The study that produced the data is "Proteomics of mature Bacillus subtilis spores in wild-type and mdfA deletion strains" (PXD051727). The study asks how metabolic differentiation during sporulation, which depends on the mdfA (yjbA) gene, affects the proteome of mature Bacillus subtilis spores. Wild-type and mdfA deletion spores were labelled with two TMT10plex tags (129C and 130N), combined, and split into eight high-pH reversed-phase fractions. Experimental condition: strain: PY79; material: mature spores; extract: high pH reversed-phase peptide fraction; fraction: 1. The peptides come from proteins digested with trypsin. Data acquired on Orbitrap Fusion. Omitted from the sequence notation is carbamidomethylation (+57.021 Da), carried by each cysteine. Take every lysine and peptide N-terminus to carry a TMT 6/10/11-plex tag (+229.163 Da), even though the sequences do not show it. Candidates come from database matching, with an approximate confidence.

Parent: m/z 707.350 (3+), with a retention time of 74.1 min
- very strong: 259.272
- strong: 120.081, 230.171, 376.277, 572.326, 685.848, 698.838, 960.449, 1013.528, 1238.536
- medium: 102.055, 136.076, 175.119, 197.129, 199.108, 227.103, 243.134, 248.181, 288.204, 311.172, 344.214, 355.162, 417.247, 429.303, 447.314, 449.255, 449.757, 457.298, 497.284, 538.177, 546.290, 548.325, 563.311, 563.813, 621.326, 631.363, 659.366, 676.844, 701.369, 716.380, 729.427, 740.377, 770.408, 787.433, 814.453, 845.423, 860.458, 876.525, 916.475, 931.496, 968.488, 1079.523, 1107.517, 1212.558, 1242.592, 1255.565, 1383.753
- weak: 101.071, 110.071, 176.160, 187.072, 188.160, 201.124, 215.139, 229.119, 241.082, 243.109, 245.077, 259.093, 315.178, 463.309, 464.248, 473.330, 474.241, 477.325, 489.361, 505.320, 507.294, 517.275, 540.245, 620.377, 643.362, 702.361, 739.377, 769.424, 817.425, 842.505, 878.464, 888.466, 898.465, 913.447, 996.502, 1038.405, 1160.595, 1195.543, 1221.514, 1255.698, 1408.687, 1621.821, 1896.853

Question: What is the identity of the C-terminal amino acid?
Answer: Arginine, i.e. R.

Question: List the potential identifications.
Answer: NIN[Deamidated]SGEDFPEQLEELR
Conf.: 0.99

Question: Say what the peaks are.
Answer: 175.119 (y1), 288.204 (y2), 417.247 (y3), 546.290 (y4), 787.433 (y6), 916.475 (y7), 1013.528 (y8), 1160.595 (y9), 344.214 (b1), 457.298 (b2), 572.326 (b3), 716.380 (b5), 845.423 (b6), 960.449 (b7), 1107.517 (b8), 769.424 (y6-H2O), 770.408 (y6-NH3), 898.465 (y7-H2O), 996.502 (y8-NH3), 429.303 (a2), 817.425 (a6), 1079.523 (a8), 355.162 (int(PEQ)), 101.071 (imm Q), 102.055 (imm E), 120.081 (imm F), 230.171 (whole tag)

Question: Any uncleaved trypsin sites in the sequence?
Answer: Count: 0.